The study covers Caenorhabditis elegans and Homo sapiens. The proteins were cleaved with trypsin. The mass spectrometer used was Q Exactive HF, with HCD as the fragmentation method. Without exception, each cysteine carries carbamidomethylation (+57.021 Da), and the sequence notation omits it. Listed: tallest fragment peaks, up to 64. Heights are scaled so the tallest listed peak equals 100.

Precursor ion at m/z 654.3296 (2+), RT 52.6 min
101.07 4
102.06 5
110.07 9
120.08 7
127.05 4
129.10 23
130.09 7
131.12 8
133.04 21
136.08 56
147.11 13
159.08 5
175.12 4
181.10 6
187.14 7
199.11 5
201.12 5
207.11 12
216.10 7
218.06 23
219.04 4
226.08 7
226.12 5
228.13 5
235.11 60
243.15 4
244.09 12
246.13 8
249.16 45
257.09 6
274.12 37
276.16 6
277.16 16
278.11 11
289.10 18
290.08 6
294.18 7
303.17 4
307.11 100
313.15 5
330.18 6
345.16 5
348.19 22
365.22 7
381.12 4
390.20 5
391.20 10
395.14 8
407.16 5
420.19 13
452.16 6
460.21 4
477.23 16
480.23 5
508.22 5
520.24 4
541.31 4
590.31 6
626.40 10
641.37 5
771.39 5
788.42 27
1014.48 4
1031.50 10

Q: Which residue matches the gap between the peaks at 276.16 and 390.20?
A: A difference of 114.04 is observed; it matches asparagine (N), residue mass 114.04.

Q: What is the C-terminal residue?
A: That is glutamate (E).

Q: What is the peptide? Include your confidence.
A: IYNEPTISNKE
How sure: confident
Alternative assignments: none close

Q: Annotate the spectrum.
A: 102.06 -> Imm-E; 136.08 -> Imm-Y; 249.16 -> a_2; 276.16 -> y_2; 277.16 -> b_2; 330.18 -> internal SNK; 390.20 -> y_3; 391.20 -> b_3; 407.16 -> internal YNE; 460.21 -> y_4-NH3; 477.23 -> y_4; 520.24 -> b_4; 590.31 -> y_5; 771.39 -> y_7-NH3; 788.42 -> y_7; 1031.50 -> y_9

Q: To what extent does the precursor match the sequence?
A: Error +3.2 ppm vs. calculated m/z 654.3275.

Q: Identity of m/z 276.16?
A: The m/z 276.16 peak is y_2, meaning the last 2 residues (KE), charge 1+.